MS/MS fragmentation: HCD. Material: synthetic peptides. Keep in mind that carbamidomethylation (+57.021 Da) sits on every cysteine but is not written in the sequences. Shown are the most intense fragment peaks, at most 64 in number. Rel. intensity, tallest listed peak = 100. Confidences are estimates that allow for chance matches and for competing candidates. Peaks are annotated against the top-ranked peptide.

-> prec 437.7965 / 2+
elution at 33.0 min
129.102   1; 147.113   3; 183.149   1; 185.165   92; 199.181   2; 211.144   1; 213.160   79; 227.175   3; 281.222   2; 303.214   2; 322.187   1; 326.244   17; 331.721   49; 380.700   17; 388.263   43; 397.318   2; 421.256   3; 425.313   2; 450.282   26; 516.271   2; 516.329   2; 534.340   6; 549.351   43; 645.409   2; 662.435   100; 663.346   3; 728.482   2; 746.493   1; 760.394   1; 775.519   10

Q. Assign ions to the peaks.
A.
147.113 → y1+
303.214 → y2+
450.282 → y3+
549.351 → y4+
662.435 → y5+
331.721 → y5++
775.519 → y6+
388.263 → y6++
213.160 → b2+
326.244 → b3+
425.313 → b4+
728.482 → b6+
129.102 → y1-H2O+
645.409 → y5-NH3+
185.165 → a2+
397.318 → a4+
199.181 → internal LL-CO
227.175 → internal LL
516.329 → internal LVFR

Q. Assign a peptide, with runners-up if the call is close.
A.
  VLLVFRK - 0.99

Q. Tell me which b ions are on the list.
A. b2, b3, b4 and b6.

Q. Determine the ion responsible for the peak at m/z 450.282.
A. Peak at m/z 450.282, assigned y3+: the last 3 residues (FRK), charge 1+.